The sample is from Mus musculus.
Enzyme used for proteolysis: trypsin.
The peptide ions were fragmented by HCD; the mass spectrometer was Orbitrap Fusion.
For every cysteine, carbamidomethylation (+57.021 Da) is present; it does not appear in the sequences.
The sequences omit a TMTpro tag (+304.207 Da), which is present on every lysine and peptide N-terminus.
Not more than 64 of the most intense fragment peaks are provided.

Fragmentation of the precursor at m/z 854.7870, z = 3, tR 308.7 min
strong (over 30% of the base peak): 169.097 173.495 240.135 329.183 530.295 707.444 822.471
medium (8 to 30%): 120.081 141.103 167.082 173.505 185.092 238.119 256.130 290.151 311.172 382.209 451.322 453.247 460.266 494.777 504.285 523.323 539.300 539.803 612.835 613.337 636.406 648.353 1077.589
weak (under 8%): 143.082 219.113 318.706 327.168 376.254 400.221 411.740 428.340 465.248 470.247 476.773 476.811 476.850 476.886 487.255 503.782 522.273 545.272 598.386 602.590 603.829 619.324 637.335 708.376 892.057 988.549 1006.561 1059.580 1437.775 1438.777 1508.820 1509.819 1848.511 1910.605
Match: AFLADPSAFAAAAPAAAATTAAPAAA
Reliability: probable
PTMs: only the fixed ones | Source protein: Large ribosomal subunit protein uL10 (Rplp0, P14869) | Position in protein: 267-292 | Taxon: Mus musculus
Assignments: F immonium at 120.081; y2-18 at 143.082; int(PSA-18) at 238.119; int(AAP) at 240.135; int(PSA) at 256.130; int(AFA) at 290.151; y4-18 at 311.172; y4 at 329.183; b1 at 376.254; int(PAAAA) at 382.209; y5 at 400.221; b2 at 523.323; int(PSAFAA) at 545.272; b3 at 636.406; b4 at 707.444; b5 at 822.471; b7-18 at 988.549; b7 at 1006.561; b8-18 at 1059.580; b8 at 1077.589; b12 at 1437.775; b12 13C at 1438.777; b13 at 1508.820; b13 13C at 1509.819